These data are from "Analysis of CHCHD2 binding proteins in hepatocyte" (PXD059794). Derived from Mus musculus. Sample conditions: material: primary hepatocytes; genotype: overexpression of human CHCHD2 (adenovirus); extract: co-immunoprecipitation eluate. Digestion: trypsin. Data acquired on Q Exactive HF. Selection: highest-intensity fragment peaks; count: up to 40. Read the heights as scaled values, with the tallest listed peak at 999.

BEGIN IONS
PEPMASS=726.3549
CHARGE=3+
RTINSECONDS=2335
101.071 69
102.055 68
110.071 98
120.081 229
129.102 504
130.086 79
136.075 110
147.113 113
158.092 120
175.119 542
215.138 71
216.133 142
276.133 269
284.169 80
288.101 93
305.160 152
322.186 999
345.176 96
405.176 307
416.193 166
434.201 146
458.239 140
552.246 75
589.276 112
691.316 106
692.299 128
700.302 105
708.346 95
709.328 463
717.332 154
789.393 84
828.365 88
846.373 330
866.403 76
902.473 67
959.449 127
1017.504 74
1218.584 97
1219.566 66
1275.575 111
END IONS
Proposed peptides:
1. SKELTTEIDSNIEQMSSHK [very high, 99%]
Chemical formula: C89H149N25O36S | Matched intensity: 39% | Cleavages seen: 12 of 18 | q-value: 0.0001 | Source protein: Keratin, type I cytoskeletal 10 (Krt10, P02535) | Protein's organism: Mus musculus | Observed mass: 2176.043 Da | Stretches of unproven order: S1-K2, L4-E7, S10-N11
Interpreted peaks: 129.102 y1-18, 846.373 y7, 717.332 y6, 216.133 b2, 458.239 y4, 959.449 y8, 147.113 y1, 589.276 y5, 1275.575 y11, 700.302 y6-17, 110.071 immonium H, 1218.584 b11, 345.176 b3, 828.365 y7-18, 789.393 b7, 284.169 y2, 130.086 y1-17, 1017.504 b9, 101.071 immonium Q, 102.055 immonium E, 902.473 b8